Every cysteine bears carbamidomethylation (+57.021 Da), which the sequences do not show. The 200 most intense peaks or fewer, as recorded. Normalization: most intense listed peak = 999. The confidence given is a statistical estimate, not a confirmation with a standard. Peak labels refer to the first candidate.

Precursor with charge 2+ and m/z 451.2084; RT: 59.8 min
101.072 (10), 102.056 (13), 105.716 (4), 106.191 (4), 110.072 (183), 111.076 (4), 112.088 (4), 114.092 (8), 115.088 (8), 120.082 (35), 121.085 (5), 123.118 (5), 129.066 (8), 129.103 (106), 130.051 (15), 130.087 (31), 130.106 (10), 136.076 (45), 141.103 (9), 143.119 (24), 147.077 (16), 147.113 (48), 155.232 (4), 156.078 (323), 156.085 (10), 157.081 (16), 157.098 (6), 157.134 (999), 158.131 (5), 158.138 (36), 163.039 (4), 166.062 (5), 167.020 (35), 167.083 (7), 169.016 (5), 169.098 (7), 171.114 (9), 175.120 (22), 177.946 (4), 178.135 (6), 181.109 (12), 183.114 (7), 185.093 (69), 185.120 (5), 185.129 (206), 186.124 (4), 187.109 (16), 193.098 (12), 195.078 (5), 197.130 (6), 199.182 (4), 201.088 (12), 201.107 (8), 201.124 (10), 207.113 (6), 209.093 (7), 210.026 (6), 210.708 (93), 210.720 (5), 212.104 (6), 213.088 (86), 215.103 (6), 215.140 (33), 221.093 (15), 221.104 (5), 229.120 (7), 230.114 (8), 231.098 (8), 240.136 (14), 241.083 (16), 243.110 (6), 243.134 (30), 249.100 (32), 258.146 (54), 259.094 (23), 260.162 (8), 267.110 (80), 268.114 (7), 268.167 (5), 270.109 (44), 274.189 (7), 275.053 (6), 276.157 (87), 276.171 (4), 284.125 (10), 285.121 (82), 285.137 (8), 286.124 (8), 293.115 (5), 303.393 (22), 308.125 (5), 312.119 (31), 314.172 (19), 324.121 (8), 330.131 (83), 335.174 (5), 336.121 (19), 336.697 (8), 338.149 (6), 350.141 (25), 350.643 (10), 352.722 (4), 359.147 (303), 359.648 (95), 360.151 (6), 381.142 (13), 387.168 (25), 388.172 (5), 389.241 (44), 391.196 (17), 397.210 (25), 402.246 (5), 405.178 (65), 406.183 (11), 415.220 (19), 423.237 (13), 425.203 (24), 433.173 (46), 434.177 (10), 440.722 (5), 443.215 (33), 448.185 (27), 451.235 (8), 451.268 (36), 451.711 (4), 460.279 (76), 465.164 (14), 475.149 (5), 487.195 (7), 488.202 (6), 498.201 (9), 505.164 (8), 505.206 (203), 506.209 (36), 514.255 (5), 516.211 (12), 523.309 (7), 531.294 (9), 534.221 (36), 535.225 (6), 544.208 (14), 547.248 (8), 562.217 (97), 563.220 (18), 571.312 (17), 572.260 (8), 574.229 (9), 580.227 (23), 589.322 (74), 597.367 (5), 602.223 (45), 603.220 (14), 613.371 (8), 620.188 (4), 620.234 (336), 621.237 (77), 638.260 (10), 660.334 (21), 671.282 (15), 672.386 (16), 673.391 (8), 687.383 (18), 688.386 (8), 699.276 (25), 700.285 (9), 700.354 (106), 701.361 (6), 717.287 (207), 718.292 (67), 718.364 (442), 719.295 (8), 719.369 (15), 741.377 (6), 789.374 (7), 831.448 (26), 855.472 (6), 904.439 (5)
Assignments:
156.078  y(1) +H
285.121  y(2) +E
448.185  y(3) +Y
505.206  y(4) +G
620.234  y(5) +D
717.287  y(6) +P
359.147  y(6)++
185.129  b(2) +AL
397.210  b(4) +PD
267.110  y(2)-H2O
487.195  y(4)-H2O
602.223  y(5)-H2O
699.276  y(6)-H2O
350.141  y(6)-H2O++
157.134  a(2)
185.093  int(PD-CO)
193.098  int(GY-CO)
213.088  int(PD)
221.093  int(GY)
270.109  int(PDG)
293.115  int(YE)
336.121  int(DGY)
433.173  int(PDGY)
465.164  int(DGYE)
562.217  int(PDGYE)
102.056  imm(E)
110.072  imm(H)
136.076  imm(Y)
111.076  imm(H) 13C
157.081  y(1) 13C
158.138  a(2) 13C
268.114  y(2)-H2O 13C
286.124  y(2) 13C
350.643  y(6)-H2O++ 13C
359.648  y(6)++ 13C
360.151  y(6)++ 13C2
434.177  int(PDGY) 13C
506.209  y(4) 13C
563.220  int(PDGYE) 13C
621.237  y(5) 13C
700.285  y(6)-H2O 13C
718.292  y(6) 13C
719.295  y(6) 13C2
Call: ALPDGYEH
Estimated confidence: secure, 99%
Elemental formula: C40H56N10O14; Error: +5.0 ppm; Matched intensity: 60%; Cleavages seen: 6 of 7; Termini: one end was not made by the enzyme

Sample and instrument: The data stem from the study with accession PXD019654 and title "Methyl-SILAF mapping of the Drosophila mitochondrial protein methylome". The origin of the sample is Drosophila melanogaster. Proteins were cut into peptides with trypsin. For these spectra the fragmentation method was HCD.